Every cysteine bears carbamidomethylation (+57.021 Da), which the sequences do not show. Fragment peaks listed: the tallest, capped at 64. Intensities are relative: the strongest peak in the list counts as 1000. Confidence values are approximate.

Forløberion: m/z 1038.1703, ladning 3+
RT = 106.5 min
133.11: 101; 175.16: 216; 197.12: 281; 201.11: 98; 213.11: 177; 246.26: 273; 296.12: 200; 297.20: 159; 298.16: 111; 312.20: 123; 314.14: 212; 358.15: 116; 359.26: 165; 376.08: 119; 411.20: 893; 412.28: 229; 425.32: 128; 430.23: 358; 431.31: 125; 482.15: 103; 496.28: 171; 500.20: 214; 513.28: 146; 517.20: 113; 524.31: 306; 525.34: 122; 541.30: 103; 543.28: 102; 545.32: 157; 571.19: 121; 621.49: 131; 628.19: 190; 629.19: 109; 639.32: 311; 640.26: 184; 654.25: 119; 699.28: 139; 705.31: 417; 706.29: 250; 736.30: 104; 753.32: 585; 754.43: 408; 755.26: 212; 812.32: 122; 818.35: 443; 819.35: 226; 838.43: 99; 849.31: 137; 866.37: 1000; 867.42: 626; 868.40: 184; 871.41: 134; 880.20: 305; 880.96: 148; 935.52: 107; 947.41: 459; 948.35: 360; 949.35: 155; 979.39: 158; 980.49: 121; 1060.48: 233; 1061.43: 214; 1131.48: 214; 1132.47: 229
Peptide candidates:
1. [Delta:H(2)C(2)]-LGVDIDNLLCSQPDTGEQALEICDALAR [90%]
Modified residues: an acetaldehyde adduct on the N-terminus | Calculated monoisotopic mass: 3111.4853 Da | Precursor error: +1.2 ppm | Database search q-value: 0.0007 | Neutral mass: 3111.489 Da | Residues the ladder does not order: L1-G2, L9-Q12, P13-Q18
Explained peaks: 175.16 -> y1 | 246.26 -> y2 | 359.26 -> y3 | 430.23 -> y4 | 545.32 -> y5 | 705.31 -> y6 | 818.35 -> y7 | 947.41 -> y8 | 1060.48 -> y9 | 1131.48 -> y10 | 880.20 -> y16++ | 197.12 -> b2 | 296.12 -> b3 | 411.20 -> b4 | 524.31 -> b5 | 639.32 -> b6 | 753.32 -> b7 | 866.37 -> b8 | 736.30 -> b7-NH3 | 496.28 -> a5 | 838.43 -> a8 | 431.31 -> y4 iso1 | 525.34 -> b5 iso1 | 706.29 -> y6 iso1 | 819.35 -> y7 iso1 | 867.42 -> b8 iso1

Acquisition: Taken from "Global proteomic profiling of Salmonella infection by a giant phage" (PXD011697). Organism: Salmonella phage SPN3US. Experimental condition: material: cells; medium: M9CA medium with glucose. enzyme=trypsin. Spectrometer: Orbitrap Fusion Lumos. Fragments were measured at unit resolution, so match them within 0.5 m/z.